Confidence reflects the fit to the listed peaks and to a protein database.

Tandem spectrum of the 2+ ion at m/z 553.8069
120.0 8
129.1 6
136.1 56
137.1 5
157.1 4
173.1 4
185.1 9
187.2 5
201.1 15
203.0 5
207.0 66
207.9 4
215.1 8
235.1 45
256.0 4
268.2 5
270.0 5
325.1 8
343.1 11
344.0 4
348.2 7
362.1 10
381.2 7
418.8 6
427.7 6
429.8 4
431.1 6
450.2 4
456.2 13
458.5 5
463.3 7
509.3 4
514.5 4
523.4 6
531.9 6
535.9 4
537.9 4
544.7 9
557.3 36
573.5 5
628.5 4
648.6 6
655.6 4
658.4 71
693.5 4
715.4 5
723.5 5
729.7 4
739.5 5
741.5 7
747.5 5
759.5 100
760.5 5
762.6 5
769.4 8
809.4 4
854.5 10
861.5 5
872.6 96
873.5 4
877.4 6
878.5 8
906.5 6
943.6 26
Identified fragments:
- y1, 185.1
- y2, 256.0
- y3, 343.1
- y4, 456.2
- y5, 557.3
- y6, 658.4
- y7, 759.5
- y8, 872.6
- y9, 943.6
- b2, 235.1
- b3, 348.2
- y3-H2O, 325.1
- y7-H2O, 741.5
- y8-H2O, 854.5
- b4-H2O, 431.1
- a2, 207.0
- precursor-H2O^2, 544.7
- y7 13C, 760.5
- y8 13C, 873.5
Suggested sequence: YALTTTLSAR[+10.0083] (0.99)
PTMs: a heavy SILAC label on R10
Molecular formula: C42[13C]6H81N9[15N]4O16
Calculated mass: 1105.6007 Da
Error: -1.3 ppm
Matched intensity: 64%
Bonds covered: 9 of 9
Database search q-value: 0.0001
Taxon: Homo sapiens
Observed mass: 1105.599 Da
Residues whose order the peaks leave open: none

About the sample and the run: Origin (species): Homo sapiens. Conditions of this sample: strain: HEK293 Flp-In T-REx; material: whole cell lysate; medium: SILAC DMEM high glucose with 10% dialyzed FBS; time: 72 h after siRNA transfection; silac mix: TRABD siRNA versus non-targeting siRNA. Digest: trypsin. Fragmentation was carried out by HCD, with Orbitrap Ascend as the instrument. Fragment masses are of low resolution, good to about 0.5 m/z.